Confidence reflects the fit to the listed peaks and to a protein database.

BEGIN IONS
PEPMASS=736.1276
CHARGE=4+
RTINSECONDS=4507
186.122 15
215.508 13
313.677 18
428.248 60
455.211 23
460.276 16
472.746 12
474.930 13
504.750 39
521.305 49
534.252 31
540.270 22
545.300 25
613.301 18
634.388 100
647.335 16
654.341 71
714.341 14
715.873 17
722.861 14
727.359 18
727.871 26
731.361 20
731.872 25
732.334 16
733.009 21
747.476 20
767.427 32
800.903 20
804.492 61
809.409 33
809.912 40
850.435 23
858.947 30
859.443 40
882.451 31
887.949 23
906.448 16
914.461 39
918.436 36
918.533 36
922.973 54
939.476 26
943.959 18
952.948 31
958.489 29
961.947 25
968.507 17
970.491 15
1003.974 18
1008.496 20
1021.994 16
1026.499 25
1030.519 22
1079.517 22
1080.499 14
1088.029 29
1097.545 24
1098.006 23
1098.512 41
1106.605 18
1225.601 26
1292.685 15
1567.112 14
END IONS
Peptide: K[Carbamidomethyl]IEPELDGSAQVTSHDASTNGLINFIK [moderate, 65%]; alternatively [Carbamidomethyl]-KIEPELDGSAQVTSHDASTNGLINFIK [very weak, 20%]
Protein's organism: Homo sapiens
Annotated peaks, taking the likeliest candidate: 521.31 (y4) | 634.39 (y5) | 747.48 (y6) | 804.49 (y7) | 918.53 (y8) | 1106.61 (y10) | 1292.69 (y12) | 809.41 (y15^2) | 858.95 (y16^2) | 922.97 (y17^2) | 958.49 (y18^2) | 1030.52 (y20^2) | 1088.03 (y21^2) | 428.25 (b3) | 654.34 (b5) | 767.43 (b6) | 882.45 (b7) | 939.48 (b8) | 1026.50 (b9) | 1097.55 (b10) | 1225.60 (b11) | 613.30 (b11^2) | 918.44 (b17^2) | 961.95 (b18^2) | 1098.01 (b21^2) | 732.33 (b21^3) | 545.30 (y10-NH3^2) | 800.90 (y15-NH3^2) | 850.44 (y16-NH3^2) | 914.46 (y17-NH3^2) | 1021.99 (y20-NH3^2) | 1008.50 (b9-H2O) | 504.75 (b9-H2O^2) | 1079.52 (b10-H2O) | 1080.50 (b10-NH3) | 540.27 (b10-H2O^2) | 952.95 (b18-H2O^2) | 1003.97 (b19-NH3^2) | 731.87 (precursor-NH3^4) | 455.21 (internal PELD) | 809.91 (y15^2 13C) | 859.44 (y16^2 13C) | 1098.51 (b21^2 13C)

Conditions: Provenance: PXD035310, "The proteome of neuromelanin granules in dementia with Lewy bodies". The origin of the sample is Homo sapiens. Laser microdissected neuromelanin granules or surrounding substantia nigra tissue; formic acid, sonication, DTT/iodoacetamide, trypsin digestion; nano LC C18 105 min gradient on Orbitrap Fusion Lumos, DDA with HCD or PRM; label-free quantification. Proteins were cut into peptides with trypsin. Mass spectrometer Orbitrap Fusion Lumos, fragmentation HCD.